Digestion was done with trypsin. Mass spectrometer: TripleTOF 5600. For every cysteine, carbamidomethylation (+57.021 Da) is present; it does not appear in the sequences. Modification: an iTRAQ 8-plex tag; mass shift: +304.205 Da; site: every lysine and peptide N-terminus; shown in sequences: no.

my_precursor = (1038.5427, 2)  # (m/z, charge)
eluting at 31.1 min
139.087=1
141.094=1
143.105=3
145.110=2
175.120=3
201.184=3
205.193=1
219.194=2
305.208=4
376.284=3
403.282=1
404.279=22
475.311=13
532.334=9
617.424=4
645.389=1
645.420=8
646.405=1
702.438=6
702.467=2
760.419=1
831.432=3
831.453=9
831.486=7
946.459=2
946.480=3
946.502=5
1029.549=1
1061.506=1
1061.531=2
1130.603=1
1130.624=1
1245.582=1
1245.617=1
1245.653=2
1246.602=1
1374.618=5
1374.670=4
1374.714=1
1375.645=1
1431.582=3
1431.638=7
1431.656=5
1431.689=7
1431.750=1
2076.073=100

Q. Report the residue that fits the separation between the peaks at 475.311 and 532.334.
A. Measured gap 57.023 versus residue mass 57.021: a match to glycine (G).

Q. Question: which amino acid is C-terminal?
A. Arginine, written R.

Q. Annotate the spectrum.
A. 175.120: y(1)+ | 305.208: whole tag | 376.284: a(1)+ | 404.279: b(1)+ | 475.311: b(2)+ | 532.334: b(3)+ | 617.424: a(4)+ | 645.420: b(4)+ | 702.438: b(5)+ | 760.419: y(8)+ | 831.453: y(9)+ | 946.502: y(10)+ | 1029.549: prec-H2O++ | 1061.531: y(11)+ | 1130.603: b(9)+ | 1245.617: b(10)+ | 1374.670: y(14)+ | 1431.656: y(15)+ | 2076.073: prec+

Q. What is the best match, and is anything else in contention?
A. VAGLGPSEDDAGGLASTVR
Chance of being right: 0.99

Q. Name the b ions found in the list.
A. b1, b2, b3, b4, b5, b9 and b10.

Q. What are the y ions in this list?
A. y1, y8, y9, y10, y11, y14 and y15.

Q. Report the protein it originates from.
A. Cytoskeleton associated protein 4 (CKAP4, A0ABI7ZVG0), residues 439 to 457.

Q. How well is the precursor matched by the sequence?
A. Expected m/z 1038.5474; deviation -4.5 ppm.